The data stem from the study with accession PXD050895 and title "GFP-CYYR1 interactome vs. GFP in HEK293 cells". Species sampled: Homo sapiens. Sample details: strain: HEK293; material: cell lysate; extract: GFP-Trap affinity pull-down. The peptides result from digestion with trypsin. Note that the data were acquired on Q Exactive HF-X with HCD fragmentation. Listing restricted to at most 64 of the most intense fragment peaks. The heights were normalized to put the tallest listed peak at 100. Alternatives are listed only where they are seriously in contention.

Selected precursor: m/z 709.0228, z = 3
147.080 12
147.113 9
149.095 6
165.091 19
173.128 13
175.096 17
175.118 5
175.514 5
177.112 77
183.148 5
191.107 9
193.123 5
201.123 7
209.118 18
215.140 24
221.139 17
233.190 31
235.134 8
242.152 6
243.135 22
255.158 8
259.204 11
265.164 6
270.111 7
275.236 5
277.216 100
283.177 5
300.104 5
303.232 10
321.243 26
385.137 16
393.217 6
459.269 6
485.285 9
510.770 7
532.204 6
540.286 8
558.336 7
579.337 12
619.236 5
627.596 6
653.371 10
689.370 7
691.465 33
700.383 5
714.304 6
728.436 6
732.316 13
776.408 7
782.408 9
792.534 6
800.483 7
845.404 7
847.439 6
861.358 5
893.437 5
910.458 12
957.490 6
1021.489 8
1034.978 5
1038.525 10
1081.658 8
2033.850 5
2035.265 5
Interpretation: LEPGDDFSLIQQEIFM(+15.99)VK [0.99]
PTMs: oxidation on M16
Formula: C96H149N21O31S
Theoretical neutral mass: 2124.0449 Da
Mass error: +0.8 ppm
Explained intensity: 17%
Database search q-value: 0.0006
Organism: Homo sapiens
Peak assignments:
| m/z | ion |
|---|---|
| 147.113 | y1+ |
| 215.140 | a2+ |
| 243.135 | b2+ |
| 393.217 | y3+ |
| 510.770 | y8-H2O++ |
| 540.286 | y4+ |
| 653.371 | y5+ |
| 782.408 | y6+ |
| 861.358 | b8+ |
| 893.437 | y15++ |
| 910.458 | y7+ |
| 1021.489 | y8-NH3+ |
| 1038.525 | y8+ |